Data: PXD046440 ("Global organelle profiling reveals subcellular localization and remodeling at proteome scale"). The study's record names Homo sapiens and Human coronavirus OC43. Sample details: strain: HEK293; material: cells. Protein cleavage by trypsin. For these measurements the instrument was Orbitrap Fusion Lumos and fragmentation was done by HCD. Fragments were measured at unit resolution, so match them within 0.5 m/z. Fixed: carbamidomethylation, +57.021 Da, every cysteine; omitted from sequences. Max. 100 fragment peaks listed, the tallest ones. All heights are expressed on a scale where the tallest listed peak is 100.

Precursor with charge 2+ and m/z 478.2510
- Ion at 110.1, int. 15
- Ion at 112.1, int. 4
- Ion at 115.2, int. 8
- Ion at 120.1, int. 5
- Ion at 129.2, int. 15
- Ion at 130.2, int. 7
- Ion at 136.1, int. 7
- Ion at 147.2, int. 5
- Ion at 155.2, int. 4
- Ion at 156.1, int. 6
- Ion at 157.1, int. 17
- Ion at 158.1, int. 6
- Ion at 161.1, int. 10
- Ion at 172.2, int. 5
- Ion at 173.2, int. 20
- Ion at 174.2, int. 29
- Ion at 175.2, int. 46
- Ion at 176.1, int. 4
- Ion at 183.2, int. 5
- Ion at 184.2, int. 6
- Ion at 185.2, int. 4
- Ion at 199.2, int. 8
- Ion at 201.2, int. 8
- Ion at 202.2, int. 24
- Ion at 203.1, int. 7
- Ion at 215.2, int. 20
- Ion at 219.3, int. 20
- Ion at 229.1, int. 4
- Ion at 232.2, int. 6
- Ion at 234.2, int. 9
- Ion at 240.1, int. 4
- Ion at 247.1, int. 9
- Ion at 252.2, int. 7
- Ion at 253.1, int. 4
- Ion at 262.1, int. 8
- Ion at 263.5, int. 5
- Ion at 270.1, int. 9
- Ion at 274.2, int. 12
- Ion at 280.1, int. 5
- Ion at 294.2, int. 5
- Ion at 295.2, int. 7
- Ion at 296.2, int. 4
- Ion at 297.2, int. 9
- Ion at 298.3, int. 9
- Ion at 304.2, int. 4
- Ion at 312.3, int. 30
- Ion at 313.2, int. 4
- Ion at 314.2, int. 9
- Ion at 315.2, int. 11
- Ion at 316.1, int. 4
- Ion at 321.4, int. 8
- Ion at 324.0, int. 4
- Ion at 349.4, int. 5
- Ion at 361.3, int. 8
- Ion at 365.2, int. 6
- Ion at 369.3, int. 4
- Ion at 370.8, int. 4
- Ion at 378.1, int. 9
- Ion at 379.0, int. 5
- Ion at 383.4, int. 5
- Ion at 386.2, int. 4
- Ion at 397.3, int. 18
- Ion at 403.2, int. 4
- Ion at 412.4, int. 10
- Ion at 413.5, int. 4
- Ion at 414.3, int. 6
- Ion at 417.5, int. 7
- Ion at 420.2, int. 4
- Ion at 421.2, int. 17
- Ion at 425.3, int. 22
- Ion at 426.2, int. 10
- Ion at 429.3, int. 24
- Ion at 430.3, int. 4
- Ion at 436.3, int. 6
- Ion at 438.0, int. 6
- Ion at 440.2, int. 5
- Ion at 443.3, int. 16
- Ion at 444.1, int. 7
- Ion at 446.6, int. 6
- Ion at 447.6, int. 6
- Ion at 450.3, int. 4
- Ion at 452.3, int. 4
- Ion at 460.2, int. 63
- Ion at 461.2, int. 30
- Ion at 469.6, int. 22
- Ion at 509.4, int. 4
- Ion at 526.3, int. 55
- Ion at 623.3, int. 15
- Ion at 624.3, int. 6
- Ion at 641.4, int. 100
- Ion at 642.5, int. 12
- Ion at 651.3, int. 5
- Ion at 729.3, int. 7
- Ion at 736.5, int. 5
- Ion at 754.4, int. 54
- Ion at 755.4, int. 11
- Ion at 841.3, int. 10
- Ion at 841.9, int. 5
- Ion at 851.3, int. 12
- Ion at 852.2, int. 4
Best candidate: NSLDTIHR - confident
Molecular formula: C39H66N14O14
Mass error: -0.9 ppm
Cleavages seen: 7 of 7
Protein match: Centrosomal protein of 128 kDa (CEP128, Q6ZU80)
Residues: 583-590
Observed mass: 954.487 Da
Stretches of unproven order: none
Annotation: {"y5": 641.4, "y4": 526.3, "y6": 754.4, "y1": 175.2, "y2": 312.3, "a2": 174.2, "b2": 202.2, "y3": 425.3, "y1-H2O": 157.1, "y7++": 421.2, "H immonium": 110.1, "y5 isotope": 642.5, "b3": 315.2, "y6 isotope": 755.4, "b3-NH3": 298.3, "b3-H2O": 297.2, "b2-H2O": 184.2, "y2-H2O": 294.2, "y6-H2O": 736.5}